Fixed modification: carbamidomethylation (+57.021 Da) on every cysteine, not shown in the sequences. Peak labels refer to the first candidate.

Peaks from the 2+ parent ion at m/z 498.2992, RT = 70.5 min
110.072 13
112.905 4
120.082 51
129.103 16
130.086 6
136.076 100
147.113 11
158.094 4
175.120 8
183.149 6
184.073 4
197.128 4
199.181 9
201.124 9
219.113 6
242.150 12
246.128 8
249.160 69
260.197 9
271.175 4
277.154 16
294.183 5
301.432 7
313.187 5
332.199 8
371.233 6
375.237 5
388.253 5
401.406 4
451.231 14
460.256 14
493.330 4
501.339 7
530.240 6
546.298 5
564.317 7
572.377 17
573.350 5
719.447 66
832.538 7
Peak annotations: 147.113 y1 +K | 260.197 y2 +I | 388.253 y3 +Q | 501.339 y4 +L | 572.377 y5 +A | 719.447 y6 +F | 832.538 y7 +L | 277.154 b2 +YL | 129.103 y1-H2O | 130.086 y1-NH3 | 371.233 y3-NH3 | 249.160 a2 | 219.113 internal FA | 242.150 internal LQ | 313.187 internal ALQ | 332.199 internal LFA | 460.256 internal FALQ | 120.082 immonium F | 136.076 immonium Y
Putative peptide: YLFALQIK (high)
Modifications: none
Molecular formula: C50H78N10O11
Precursor mass error: -1.3 ppm
Intensity explained: 76%
Bond coverage: 7 of 7
Residues whose order the peaks leave open: none

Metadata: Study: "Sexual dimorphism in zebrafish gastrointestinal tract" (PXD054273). Species sampled: Danio rerio. Experimental condition: material: gastrointestinal tract. The digestion used trypsin. How were the spectra acquired? On Q Exactive HF, using HCD.